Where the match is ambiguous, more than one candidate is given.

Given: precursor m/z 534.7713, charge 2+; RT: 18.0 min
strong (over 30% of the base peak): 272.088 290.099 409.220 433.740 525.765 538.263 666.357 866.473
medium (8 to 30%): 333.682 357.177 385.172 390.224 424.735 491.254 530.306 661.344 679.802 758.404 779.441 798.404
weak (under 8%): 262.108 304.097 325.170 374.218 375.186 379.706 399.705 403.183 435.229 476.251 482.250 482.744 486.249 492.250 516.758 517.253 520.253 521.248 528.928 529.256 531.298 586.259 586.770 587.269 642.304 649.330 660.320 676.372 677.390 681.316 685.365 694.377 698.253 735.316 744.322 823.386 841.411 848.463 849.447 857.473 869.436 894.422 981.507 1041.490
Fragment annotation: b3-H2O at 272.088 | b3 at 290.099 | y5-NH3++ at 325.170 | y5++ at 333.682 | a4 at 375.186 | b4-H2O at 385.172 | y6++ at 390.224 | b4 at 403.183 | y3 at 409.220 | y7-H2O++ at 424.735 | y7++ at 433.740 | y8-H2O++ at 482.250 | y8-NH3++ at 482.744 | y8++ at 491.254 | y4-H2O at 520.253 | prec-H2O++ at 525.765 | y4 at 538.263 | b6-H2O at 642.304 | y5-NH3 at 649.330 | b6 at 660.320 | y5 at 666.357 | y6 at 779.441 | b7 at 823.386 | y7-H2O at 848.463 | y7-NH3 at 849.447 | y7 at 866.473 | b8 at 894.422 | y8 at 981.507
Matches:
  SDSLKEYAR 99%
Formula: C45H73N13O17; Theoretical neutral mass: 1067.5247 Da; Precursor error: +3.1 ppm; Bonds covered: 8 of 8; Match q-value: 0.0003; Protein: Ribosome hibernation promoting factor (yfiA, Q1DDE8); Location: 13-21; Organism: Myxococcus xanthus; Termini: one end was not made by the enzyme; Order not shown by the fragments: none

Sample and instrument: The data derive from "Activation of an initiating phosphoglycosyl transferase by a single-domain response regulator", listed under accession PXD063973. The sample material stems from Myxococcus xanthus DK 1622. Experimental condition: strain: DK1622 background; material: cells. The protein sample was treated with trypsin for digestion. For these measurements the instrument was Orbitrap Exploris 480 and fragmentation was done by HCD.